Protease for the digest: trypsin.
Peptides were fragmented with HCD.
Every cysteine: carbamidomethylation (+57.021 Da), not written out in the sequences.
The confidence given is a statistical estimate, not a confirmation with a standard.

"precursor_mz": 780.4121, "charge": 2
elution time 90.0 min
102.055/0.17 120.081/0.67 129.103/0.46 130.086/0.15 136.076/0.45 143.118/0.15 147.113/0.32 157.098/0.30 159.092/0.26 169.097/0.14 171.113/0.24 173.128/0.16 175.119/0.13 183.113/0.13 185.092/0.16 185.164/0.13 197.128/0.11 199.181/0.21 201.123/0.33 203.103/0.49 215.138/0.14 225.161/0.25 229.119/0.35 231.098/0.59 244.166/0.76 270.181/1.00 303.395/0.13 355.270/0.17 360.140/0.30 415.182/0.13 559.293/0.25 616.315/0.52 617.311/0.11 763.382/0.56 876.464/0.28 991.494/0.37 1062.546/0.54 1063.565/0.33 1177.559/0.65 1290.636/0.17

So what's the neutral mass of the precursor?
The neutral mass is 1558.810 Da, from (m/z − 1.00728) × 2.

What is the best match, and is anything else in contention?
1. VGLLDADIFGPSMPK	99%

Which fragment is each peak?
120.081 → immonium F
129.103 → a2+
130.086 → y1-NH3+
143.118 → internal GL-CO
147.113 → y1+
157.098 → b2+
171.113 → internal GL
185.092 → internal PS
201.123 → internal LD-CO
229.119 → internal LD
244.166 → y2+
270.181 → b3+
415.182 → internal LDAD
559.293 → y5+
616.315 → y6+
763.382 → y7+
876.464 → y8+
991.494 → y9+
1062.546 → y10+
1177.559 → y11+
1290.636 → y12+